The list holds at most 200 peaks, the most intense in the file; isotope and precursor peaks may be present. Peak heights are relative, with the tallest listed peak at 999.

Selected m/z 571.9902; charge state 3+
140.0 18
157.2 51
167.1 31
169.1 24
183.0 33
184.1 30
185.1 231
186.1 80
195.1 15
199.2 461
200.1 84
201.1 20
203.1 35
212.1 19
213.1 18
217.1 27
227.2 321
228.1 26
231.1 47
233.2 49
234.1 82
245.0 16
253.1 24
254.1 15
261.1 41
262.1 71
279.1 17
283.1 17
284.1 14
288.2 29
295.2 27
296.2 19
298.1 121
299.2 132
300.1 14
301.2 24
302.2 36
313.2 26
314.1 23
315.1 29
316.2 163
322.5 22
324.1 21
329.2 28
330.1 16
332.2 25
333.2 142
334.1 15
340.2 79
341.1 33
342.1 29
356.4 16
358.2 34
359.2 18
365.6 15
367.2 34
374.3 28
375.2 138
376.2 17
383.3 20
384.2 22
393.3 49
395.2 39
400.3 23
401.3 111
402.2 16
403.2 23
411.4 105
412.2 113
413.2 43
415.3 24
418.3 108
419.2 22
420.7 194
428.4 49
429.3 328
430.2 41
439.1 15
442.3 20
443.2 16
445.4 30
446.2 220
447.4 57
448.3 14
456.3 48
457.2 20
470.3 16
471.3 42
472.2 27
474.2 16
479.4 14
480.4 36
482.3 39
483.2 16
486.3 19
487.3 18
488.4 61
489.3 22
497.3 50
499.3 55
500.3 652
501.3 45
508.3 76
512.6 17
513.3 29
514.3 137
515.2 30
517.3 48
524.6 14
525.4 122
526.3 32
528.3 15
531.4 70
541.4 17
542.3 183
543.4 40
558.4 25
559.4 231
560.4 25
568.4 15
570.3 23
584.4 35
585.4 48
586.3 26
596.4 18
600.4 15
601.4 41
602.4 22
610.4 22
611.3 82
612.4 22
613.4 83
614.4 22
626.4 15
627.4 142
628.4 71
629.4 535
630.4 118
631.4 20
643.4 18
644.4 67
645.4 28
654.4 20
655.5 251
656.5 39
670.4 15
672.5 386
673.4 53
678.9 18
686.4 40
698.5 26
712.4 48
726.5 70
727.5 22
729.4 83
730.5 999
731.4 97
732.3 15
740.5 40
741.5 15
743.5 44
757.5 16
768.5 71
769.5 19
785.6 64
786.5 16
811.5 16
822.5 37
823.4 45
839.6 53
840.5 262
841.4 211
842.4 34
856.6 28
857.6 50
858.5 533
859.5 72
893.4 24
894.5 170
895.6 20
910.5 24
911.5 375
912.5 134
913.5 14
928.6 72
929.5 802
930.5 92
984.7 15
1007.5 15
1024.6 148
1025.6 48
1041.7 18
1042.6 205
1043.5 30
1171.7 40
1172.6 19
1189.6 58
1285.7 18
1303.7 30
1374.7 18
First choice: ILLANFLAQTEALMR[Label:13C(6)15N(4)]
Estimated probability: 99%
Also possible: none
Elemental formula: C71[13C]6H130N16[15N]4O21S
Bonds covered: 13 of 14
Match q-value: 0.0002
Source protein: Glucose-6-phosphate isomerase (GPI, P06744)
Location: 424-438
Organism: Homo sapiens
Neutral mass: 1712.949 Da
Order not fixed by the main ion series: none
Matched peaks: 185.1 y(1) | 199.2 a(2) | 227.2 b(2) | 298.1 y(2)-H2O | 299.2 y(2)-NH3 | 316.2 y(2) | 340.2 b(3) | 411.4 b(4) | 412.2 y(3)-NH3 | 413.2 y(3)-NH3 M+1 | 420.7 y(7)-H2O++ | 429.3 y(3) | 430.2 y(3) M+1 | 482.3 y(4)-H2O | 483.2 y(4)-H2O M+1 | 500.3 y(4) | 501.3 y(4) M+1 | 508.3 b(5)-NH3 | 525.4 b(5) | 526.3 b(5) M+1 | 611.3 y(5)-H2O | 629.4 y(5) | 630.4 y(5) M+1 | 654.4 b(6)-H2O | 655.5 b(6)-NH3 | 656.5 b(6)-NH3 M+1 | 672.5 b(6) | 673.4 b(6) M+1 | 712.4 y(6)-H2O | 730.5 y(6) | 731.4 y(6) M+1 | 785.6 b(7) | 786.5 b(7) M+1 | 856.6 b(8) | 858.5 y(7) | 859.5 y(7) M+1 | 929.5 y(8) | 930.5 y(8) M+1 | 1024.6 y(9)-H2O | 1025.6 y(9)-H2O M+1 | 1042.6 y(9) | 1043.5 y(9) M+1 | 1189.6 y(10) | 1303.7 y(11)

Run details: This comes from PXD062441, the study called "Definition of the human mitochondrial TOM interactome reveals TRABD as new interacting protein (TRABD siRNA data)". Sample from Homo sapiens. The sample: strain: HEK293 Flp-In T-REx; material: whole cell lysate; medium: SILAC DMEM high glucose with 10% dialyzed FBS; time: 72 h after siRNA transfection; silac mix: TRABD siRNA versus non-targeting siRNA. The sample was digested using trypsin. Spectra from Orbitrap Ascend, fragmentation method HCD. Expect fragment mass errors of up to 0.5 m/z.